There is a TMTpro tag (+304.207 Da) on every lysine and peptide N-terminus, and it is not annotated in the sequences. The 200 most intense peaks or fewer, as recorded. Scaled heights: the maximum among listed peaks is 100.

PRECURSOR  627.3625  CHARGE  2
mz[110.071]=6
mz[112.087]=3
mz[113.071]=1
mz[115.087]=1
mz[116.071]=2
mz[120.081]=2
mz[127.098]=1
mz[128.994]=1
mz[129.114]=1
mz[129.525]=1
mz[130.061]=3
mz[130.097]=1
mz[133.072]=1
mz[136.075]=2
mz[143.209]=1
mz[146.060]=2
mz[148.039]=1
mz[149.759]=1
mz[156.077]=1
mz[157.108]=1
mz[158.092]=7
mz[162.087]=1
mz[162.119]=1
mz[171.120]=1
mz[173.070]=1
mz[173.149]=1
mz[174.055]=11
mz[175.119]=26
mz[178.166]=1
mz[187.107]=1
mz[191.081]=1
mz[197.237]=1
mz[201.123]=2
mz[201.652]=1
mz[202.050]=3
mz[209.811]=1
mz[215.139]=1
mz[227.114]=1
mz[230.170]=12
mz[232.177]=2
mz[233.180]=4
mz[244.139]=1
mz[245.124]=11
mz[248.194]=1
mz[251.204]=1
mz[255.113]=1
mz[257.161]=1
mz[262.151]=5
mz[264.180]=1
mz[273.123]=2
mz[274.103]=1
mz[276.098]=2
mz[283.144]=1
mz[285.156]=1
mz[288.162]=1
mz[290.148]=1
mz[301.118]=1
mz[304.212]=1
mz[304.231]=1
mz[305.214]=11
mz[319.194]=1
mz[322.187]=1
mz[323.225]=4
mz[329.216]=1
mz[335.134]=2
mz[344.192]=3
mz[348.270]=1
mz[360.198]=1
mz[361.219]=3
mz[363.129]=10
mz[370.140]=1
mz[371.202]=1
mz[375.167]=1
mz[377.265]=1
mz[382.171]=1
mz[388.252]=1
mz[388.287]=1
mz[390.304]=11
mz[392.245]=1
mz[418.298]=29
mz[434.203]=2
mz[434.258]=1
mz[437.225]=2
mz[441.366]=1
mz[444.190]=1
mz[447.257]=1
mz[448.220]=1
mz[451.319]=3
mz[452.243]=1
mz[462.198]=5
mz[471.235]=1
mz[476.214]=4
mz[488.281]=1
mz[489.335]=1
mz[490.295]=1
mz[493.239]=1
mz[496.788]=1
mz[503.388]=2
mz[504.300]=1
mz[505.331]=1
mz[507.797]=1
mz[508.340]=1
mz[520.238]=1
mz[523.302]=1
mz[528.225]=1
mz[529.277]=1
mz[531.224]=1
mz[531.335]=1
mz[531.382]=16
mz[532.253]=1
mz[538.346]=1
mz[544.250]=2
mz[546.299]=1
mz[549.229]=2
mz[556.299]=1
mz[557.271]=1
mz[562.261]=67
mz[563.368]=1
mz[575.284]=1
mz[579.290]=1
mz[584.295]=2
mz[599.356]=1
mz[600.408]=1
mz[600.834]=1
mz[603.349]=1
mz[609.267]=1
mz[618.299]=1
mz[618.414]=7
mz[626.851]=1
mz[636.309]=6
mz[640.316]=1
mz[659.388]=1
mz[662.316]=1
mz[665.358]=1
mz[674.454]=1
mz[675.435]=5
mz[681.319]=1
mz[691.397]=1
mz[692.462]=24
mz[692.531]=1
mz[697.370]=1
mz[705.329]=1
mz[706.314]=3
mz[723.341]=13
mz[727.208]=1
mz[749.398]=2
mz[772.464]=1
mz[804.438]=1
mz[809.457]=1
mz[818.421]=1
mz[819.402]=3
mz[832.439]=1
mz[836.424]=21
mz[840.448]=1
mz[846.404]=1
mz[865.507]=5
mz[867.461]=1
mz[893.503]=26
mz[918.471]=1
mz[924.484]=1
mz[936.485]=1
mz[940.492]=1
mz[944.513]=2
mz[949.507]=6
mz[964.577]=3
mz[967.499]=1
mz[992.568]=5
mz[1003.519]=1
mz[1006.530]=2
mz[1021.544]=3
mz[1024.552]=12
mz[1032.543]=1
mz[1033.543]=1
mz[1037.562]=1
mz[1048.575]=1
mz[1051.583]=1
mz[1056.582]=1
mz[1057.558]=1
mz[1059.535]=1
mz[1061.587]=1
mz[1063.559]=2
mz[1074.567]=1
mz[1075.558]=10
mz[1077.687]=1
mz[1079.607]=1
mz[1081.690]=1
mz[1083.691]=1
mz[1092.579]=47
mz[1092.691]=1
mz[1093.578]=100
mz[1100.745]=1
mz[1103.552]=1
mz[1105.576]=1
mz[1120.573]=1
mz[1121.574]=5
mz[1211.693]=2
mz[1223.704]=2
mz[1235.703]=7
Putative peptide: LISGW[Dioxidation]VSR [90%]
Molecular formula: C50[13C]7H93N13[15N]2O16
Precursor error: +0.3 ppm
Explained intensity: 46%
Source protein: Exportin-1 (Xpo1, Q6P5F9)
Residues whose order the peaks leave open: none
Fragment annotation: 175.12 = y1, 262.15 = y2, 361.22 = y3, 579.29 = y4, 290.15 = y4++, 636.31 = y5, 723.34 = y6, 836.42 = y7, 418.30 = b1, 531.38 = b2, 618.41 = b3, 675.44 = b4, 893.50 = b5, 992.57 = b6, 1079.61 = b7, 157.11 = y1-H2O, 158.09 = y1-NH3, 244.14 = y2-H2O, 245.12 = y2-NH3, 344.19 = y3-NH3, 562.26 = y4-NH3, 618.30 = y5-H2O, 705.33 = y6-H2O, 706.31 = y6-NH3, 818.42 = y7-H2O, 819.40 = y7-NH3, 600.41 = b3-H2O, 1061.59 = b7-H2O, 390.30 = a1, 503.39 = a2, 865.51 = a5, 964.58 = a6, 187.11 = internal-VS, 201.12 = internal-IS, 276.10 = internal-GW[Dioxidation], 363.13 = internal-SGW[Dioxidation], 375.17 = internal-GW[Dioxidation]V, 462.20 = internal-SGW[Dioxidation]V, 476.21 = internal-ISGW[Dioxidation], 112.09 = imm R-NH3, 129.11 = imm R, 305.21 = tag ion

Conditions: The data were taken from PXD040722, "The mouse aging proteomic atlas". Organism: Mus musculus. Sample details: strain: C57BL/6J; genotype: wild type; mixed in run: ages 6, 15, 24 and 30 months. Proteins were cut into peptides with trypsin. The data come from Orbitrap Fusion Lumos.